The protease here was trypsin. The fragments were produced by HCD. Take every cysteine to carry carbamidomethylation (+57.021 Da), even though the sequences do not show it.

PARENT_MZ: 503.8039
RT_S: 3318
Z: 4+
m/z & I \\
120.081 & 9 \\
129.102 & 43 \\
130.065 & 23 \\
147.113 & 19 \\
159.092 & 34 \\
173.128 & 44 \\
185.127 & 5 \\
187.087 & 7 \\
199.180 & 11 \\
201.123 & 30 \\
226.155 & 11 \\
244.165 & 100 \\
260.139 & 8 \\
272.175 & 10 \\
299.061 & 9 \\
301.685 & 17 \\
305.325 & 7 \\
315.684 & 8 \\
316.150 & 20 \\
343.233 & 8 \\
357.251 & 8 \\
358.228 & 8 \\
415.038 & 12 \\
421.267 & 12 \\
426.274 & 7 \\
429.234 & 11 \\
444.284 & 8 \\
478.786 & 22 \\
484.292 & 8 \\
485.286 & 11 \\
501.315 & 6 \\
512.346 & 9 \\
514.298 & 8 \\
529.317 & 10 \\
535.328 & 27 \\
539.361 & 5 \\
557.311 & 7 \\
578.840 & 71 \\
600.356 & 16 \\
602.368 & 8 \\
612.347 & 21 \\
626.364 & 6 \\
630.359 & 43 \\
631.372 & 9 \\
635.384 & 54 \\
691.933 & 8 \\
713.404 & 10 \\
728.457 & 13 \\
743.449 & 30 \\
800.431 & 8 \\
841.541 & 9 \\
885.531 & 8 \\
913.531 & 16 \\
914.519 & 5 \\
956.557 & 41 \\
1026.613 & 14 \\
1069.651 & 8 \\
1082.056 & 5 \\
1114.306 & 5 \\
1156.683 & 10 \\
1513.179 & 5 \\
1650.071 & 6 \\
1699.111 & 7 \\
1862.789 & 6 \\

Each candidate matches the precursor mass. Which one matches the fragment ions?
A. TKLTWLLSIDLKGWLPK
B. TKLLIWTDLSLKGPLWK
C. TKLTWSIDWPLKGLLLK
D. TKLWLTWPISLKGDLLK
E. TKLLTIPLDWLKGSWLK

A, sequence TKLTWLLSIDLKGWLPK. b and y ions matched in the spectrum: 20 for A, 8 for B, 6 for C, 5 for D and 2 for E.

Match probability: 0.99
Identified fragments:
* 244.165 = y(2)
* 578.840 = y(10)++
* 635.384 = y(11)++
* 173.128 = internal LS-CO
* 129.102 = y(1)-H2O
* 630.359 = b(5)
* 956.557 = y(8)
* 159.092 = W immonium
* 743.449 = b(6)
* 201.123 = internal LS
* 535.328 = y(9)++
* 478.786 = y(8)++
* 612.347 = b(5)-H2O
* 316.150 = internal SID
* 147.113 = y(1)
* 600.356 = y(5)
* 728.457 = y(6)
* 421.267 = y(7)++
* 429.234 = internal LSID
* 485.286 = internal LKGW
* 226.155 = y(2)-H2O
* 529.317 = internal KLTW
* 1156.683 = y(10)
* 841.541 = y(7)
* 315.684 = b(5)++
* 602.368 = a(5)
* 444.284 = b(4)
* 691.933 = y(12)++
* 1069.651 = y(9)
* 343.233 = b(3)
* 357.251 = y(3)
* 426.274 = b(4)-H2O
* 626.364 = y(11)-H2O++